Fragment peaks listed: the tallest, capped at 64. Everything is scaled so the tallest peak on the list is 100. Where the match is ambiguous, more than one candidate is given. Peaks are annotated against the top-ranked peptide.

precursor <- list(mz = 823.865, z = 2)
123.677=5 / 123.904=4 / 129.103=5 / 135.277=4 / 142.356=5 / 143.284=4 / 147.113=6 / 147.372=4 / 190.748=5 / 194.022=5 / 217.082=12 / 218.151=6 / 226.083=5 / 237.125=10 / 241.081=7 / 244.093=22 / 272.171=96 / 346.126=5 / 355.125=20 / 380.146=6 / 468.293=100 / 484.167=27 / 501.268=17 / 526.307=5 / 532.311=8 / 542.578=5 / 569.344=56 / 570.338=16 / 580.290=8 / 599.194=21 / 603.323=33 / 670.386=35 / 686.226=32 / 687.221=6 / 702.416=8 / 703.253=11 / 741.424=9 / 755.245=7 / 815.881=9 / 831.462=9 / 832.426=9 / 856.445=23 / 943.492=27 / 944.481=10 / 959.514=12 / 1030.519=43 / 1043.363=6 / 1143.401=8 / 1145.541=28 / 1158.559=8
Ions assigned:
| m/z | ion |
|---|---|
| 272.171 | y2 |
| 468.293 | y4 |
| 569.344 | y5 |
| 670.386 | y6 |
| 741.424 | y7 |
| 856.445 | y8 |
| 943.492 | y9 |
| 1030.519 | y10 |
| 1145.541 | y11 |
| 703.253 | b6 |
| 241.081 | b2-NH3 |
| 355.125 | b3-NH3 |
| 484.167 | b4-NH3 |
| 599.194 | b5-NH3 |
| 686.226 | b6-NH3 |
| 226.083 | EN-H2O internal |
| 244.093 | EN internal |
Top candidate: QENEDSSDATTPVPR isolated at M+1, probability 65%; alternatively Q(+0.98)ENEDSSDATTPVPR, probability 20%
Protein: Nuclear factor related to kappa-B-binding protein (NFRKB, Q6P4R8); Protein's organism: Homo sapiens

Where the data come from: Source organism: Homo sapiens. The sample: strain: U2OS; treatment: untreated; time: 0 h; extract: His10-SUMO-2 conjugate purification (denaturing). Protease for the digest: trypsin. Frag. method: HCD.